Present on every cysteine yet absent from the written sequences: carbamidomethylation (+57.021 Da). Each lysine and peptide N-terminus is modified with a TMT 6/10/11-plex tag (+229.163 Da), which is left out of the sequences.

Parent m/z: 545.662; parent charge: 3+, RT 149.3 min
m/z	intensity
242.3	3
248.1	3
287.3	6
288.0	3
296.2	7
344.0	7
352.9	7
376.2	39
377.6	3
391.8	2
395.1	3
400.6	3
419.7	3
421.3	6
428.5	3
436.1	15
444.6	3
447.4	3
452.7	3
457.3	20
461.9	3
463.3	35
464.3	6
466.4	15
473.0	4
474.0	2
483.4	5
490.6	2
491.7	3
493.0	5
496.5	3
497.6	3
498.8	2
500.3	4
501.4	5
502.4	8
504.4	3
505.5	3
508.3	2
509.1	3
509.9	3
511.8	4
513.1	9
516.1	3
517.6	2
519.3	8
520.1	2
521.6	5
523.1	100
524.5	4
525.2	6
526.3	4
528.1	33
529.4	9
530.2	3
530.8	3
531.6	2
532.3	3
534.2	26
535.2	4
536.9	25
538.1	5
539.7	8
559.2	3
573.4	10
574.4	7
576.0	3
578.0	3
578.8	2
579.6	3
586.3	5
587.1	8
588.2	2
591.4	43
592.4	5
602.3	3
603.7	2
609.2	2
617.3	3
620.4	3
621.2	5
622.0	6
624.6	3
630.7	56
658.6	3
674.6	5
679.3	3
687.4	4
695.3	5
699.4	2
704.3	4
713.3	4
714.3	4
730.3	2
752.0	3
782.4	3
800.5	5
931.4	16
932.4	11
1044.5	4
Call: AWLLSMIQSK
Conf.: high
Theoretical neutral mass: 1633.9631 Da
Explained intensity: 47%
Backbone bonds with an ion: 5 of 9
Protein: Nuclear RNA export factor 1 (NXF1, Q9UBU9)
Fragment annotation:
523.1	b7++
630.7	b9++
591.4	y3
376.2	y1
463.3	y2
457.3	b6-H2O++
931.4	b6
466.4	b6++
932.4	b6 isotope
573.4	y3-H2O
539.7	precursor-H2O+++
464.3	y2 isotope
800.5	b5
592.4	y3 isotope

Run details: The sample under study is from Homo sapiens. The peptides come from proteins digested with trypsin. The measurements used Orbitrap Fusion as the mass spectrometer and CID for fragmentation. Low-resolution MS/MS; allow 0.5 m/z on fragment masses.